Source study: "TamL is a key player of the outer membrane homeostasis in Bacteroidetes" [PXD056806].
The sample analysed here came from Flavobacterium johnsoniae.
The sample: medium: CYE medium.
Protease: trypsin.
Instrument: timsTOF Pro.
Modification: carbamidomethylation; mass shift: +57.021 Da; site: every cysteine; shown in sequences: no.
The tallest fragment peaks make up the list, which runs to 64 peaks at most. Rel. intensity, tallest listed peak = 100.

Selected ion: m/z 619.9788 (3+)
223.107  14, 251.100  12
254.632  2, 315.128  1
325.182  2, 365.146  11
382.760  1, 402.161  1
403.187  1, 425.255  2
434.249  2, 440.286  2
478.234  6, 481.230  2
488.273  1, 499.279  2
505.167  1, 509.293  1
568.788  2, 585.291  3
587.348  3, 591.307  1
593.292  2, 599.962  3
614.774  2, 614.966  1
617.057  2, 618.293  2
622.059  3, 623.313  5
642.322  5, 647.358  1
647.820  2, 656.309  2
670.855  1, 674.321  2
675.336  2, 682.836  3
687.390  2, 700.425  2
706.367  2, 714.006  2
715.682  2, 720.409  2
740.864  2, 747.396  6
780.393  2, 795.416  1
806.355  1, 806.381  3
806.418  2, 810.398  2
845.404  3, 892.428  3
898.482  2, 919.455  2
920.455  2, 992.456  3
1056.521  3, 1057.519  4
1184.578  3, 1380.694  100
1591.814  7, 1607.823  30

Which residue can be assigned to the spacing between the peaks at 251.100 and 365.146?
The step is 114.046; asparagine (N) has residue mass 114.043 and matches it.

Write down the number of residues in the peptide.
17 amino acid residues.

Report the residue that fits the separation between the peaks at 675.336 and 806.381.
For a gap of 131.045, the match is methionine (M), with residue mass 131.040.

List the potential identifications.
SYNLPVGAHLMVENGEK
Certainty: confident

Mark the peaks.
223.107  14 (a_2), 251.100  12 (b_2)
254.632  2 (n/a), 315.128  1 (n/a)
325.182  2 (n/a), 365.146  11 (b_3)
382.760  1 (n/a), 402.161  1 (n/a)
403.187  1 (n/a), 425.255  2 (n/a)
434.249  2 (n/a), 440.286  2 (n/a)
478.234  6 (b_4), 481.230  2 (n/a)
488.273  1 (n/a), 499.279  2 (n/a)
505.167  1 (n/a), 509.293  1 (n/a)
568.788  2 (n/a), 585.291  3 (n/a)
587.348  3 (n/a), 591.307  1 (n/a)
593.292  2 (n/a), 599.962  3 (n/a)
614.774  2 (n/a), 614.966  1 (n/a)
617.057  2 (n/a), 618.293  2 (n/a)
622.059  3 (n/a), 623.313  5 (n/a)
642.322  5 (y_12++), 647.358  1 (n/a)
647.820  2 (n/a), 656.309  2 (n/a)
670.855  1 (n/a), 674.321  2 (n/a)
675.336  2 (y_6), 682.836  3 (n/a)
687.390  2 (n/a), 700.425  2 (n/a)
706.367  2 (b_13++), 714.006  2 (n/a)
715.682  2 (n/a), 720.409  2 (n/a)
740.864  2 (n/a), 747.396  6 (y_14++)
780.393  2 (n/a), 795.416  1 (y_15-H2O++)
806.355  1 (n/a), 806.381  3 (y_7)
806.418  2 (n/a), 810.398  2 (n/a)
845.404  3 (n/a), 892.428  3 (n/a)
898.482  2 (n/a), 919.455  2 (y_8)
920.455  2 (n/a), 992.456  3 (n/a)
1056.521  3 (y_9), 1057.519  4 (n/a)
1184.578  3 (y_11), 1380.694  100 (y_13)
1591.814  7 (n/a), 1607.823  30 (y_15)

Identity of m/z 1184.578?
The signal at m/z 1184.578 corresponds to y_11, namely the last 11 residues (GAHLMVENGEK), charge 1+.